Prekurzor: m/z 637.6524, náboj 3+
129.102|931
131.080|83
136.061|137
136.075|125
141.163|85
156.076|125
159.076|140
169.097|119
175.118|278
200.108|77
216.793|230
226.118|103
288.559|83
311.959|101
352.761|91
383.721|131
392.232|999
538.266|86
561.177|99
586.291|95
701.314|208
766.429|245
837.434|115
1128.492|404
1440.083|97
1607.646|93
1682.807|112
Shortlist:
  KREGDDSAGPDPQRLNR	90%
Modifications: none
Formula: C76H127N29O29
Monoisotopic mass: 1909.9354 Da
Mass error: -0.0 ppm
Matched intensity: 50%
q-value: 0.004
Peak assignments: SA-CO internal 131.080, SA internal 159.076, y1 175.118, PQ internal 226.118, y6-NH3²⁺ 383.721, y6²⁺ 392.232, b5 586.291, b6 701.314, y6-NH3 766.429, b11 1128.492

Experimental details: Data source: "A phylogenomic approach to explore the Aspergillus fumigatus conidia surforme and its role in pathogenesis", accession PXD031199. Recorded for this sample: material: conidial surface peptides (trypsin shaving); medium: potato dextrose agar. Peptides were generated by digestion with trypsin. For these measurements the instrument was Q Exactive HF.